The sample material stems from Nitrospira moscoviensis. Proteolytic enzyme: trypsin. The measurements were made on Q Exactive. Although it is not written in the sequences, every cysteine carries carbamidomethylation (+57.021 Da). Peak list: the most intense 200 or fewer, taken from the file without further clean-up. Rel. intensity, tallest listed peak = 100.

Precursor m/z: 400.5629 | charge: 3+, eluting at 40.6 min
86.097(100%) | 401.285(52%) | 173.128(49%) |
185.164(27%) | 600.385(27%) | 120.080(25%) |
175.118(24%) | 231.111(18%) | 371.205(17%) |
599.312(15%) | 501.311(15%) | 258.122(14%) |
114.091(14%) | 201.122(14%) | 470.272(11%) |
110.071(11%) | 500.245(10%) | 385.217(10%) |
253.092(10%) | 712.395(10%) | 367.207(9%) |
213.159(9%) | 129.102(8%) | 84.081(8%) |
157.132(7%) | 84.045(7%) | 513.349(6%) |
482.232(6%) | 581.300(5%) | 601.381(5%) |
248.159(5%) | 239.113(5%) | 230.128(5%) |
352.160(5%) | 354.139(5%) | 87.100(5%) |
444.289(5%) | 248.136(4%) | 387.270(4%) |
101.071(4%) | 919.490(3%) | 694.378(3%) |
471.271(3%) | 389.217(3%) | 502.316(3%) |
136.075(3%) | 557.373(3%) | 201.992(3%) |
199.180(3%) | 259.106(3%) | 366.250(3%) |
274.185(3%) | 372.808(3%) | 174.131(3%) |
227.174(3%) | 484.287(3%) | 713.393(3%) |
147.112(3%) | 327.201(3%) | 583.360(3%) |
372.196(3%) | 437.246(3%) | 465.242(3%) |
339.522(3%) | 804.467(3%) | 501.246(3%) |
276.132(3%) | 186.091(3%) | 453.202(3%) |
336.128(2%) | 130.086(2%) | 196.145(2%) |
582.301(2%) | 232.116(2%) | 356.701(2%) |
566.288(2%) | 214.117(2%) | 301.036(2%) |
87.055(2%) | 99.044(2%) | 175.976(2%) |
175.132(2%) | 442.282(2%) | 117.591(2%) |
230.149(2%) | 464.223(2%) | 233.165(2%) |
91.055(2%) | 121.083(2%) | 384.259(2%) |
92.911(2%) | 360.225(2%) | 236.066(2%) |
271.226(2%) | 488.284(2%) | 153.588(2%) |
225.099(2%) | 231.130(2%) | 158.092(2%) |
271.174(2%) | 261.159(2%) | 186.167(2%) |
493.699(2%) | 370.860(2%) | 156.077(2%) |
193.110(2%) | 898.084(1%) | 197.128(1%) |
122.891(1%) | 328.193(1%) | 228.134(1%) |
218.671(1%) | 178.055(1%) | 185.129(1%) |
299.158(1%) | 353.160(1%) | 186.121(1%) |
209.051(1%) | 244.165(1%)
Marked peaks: 147.112 [y1]; 248.159 [y2]; 385.217 [y3]; 193.110 [y3^2]; 500.245 [y4]; 599.312 [y5]; 712.395 [y6]; 356.701 [y6^2]; 276.132 [b2]; 389.217 [b3]; 488.284 [b4]; 129.102 [y1-H2O]; 130.086 [y1-NH3]; 230.149 [y2-H2O]; 367.207 [y3-H2O]; 482.232 [y4-H2O]; 581.300 [y5-H2O]; 694.378 [y6-H2O]; 258.122 [b2-H2O]; 259.106 [b2-NH3]; 371.205 [b3-H2O]; 470.272 [b4-H2O]; 583.360 [b5-H2O]; 101.071 [a1]; 248.136 [a2]; 185.164 [int IV-CO]; 213.159 [int IV]; 225.099 [int DH-CO]; 233.165 [int FI-CO]; 239.113 [int HT]; 253.092 [int DH]; 261.159 [int FI]; 336.128 [int DHT-H2O]; 352.160 [int VDH]; 354.139 [int DHT]; 360.225 [int FIV]; 465.242 [int LVDH]; 84.045 [immonium Q-NH3]; 84.081 [immonium K-NH3]; 86.097 [immonium L/I]; 110.071 [immonium H]; 120.080 [immonium F]; 87.100 [immonium L/I+i]; 121.083 [immonium F+i]; 186.167 [int IV-CO+i]; 353.160 [int VDH+i]; 471.271 [b4-H2O+i]; 501.246 [y4+i]; 582.301 [y5-H2O+i]; 713.393 [y6+i]
Best hit: QFIVLVDHTK
Estimated probability: 99%
Explained intensity: 52%; Backbone bonds with an ion: 8 of 9; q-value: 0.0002; From protein: Ribose-5-phosphate isomerase A (rpiA, A0A0K2G6W0); Protein's organism: Nitrospira moscoviensis; Precursor neutral mass: 1198.667 Da; Order taken from the database: Q1-F2